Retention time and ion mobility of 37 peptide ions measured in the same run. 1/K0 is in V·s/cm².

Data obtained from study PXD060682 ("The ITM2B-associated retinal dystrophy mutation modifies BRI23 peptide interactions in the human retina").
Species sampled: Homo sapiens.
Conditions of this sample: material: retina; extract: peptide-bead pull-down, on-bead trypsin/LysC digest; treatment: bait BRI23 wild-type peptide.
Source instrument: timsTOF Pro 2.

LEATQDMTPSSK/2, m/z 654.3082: 11.1 min, 1/K0 0.943
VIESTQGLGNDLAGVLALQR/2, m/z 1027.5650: 40.5 min, 1/K0 1.218
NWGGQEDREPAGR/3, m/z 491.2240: 8.9 min, 1/K0 0.787
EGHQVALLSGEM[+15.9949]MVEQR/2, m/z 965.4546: 29.9 min, 1/K0 1.155
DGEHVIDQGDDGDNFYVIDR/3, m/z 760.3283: 28.3 min, 1/K0 0.917
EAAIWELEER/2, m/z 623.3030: 31.1 min, 1/K0 0.907
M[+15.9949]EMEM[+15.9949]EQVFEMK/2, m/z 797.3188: 36.5 min, 1/K0 1.055
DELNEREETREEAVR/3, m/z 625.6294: 9.4 min, 1/K0 0.870
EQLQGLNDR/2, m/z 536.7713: 12.0 min, 1/K0 0.877
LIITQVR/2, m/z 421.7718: 19.6 min, 1/K0 0.785
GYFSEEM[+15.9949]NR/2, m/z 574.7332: 18.2 min, 1/K0 0.900
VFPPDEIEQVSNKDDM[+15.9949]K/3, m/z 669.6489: 25.8 min, 1/K0 0.903
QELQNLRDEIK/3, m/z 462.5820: 19.4 min, 1/K0 0.764
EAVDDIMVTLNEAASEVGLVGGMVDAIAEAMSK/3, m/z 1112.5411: 42.8 min, 1/K0 1.174
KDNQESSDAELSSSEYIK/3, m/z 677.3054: 16.3 min, 1/K0 0.944
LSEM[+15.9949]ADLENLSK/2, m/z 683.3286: 29.2 min, 1/K0 0.971
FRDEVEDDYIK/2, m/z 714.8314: 17.8 min, 1/K0 0.990
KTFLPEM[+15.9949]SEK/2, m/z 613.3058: 19.5 min, 1/K0 0.933
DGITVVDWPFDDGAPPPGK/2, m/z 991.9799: 40.0 min, 1/K0 1.203
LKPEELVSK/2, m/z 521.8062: 13.9 min, 1/K0 0.845
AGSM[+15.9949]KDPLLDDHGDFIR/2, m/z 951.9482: 23.9 min, 1/K0 1.127
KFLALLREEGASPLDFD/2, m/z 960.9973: 37.4 min, 1/K0 1.173
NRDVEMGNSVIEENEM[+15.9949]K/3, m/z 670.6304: 15.9 min, 1/K0 0.936
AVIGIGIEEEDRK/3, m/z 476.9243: 21.1 min, 1/K0 0.792
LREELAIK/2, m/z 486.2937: 14.0 min, 1/K0 0.864
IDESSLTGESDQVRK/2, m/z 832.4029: 14.2 min, 1/K0 1.098
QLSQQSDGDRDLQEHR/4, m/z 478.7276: 7.7 min, 1/K0 0.752
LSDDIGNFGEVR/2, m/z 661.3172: 26.2 min, 1/K0 0.961
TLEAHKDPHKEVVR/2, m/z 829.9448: 5.4 min, 1/K0 1.097
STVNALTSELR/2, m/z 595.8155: 24.7 min, 1/K0 0.903
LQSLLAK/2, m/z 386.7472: 16.6 min, 1/K0 0.751
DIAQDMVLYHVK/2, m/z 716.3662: 31.7 min, 1/K0 1.052
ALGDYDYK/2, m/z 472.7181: 14.3 min, 1/K0 0.807
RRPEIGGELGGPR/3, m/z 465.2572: 11.6 min, 1/K0 0.764
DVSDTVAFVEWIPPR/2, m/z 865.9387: 41.8 min, 1/K0 1.180
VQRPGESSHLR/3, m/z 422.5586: 5.8 min, 1/K0 0.757
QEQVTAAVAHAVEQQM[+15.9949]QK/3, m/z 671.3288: 33.1 min, 1/K0 0.971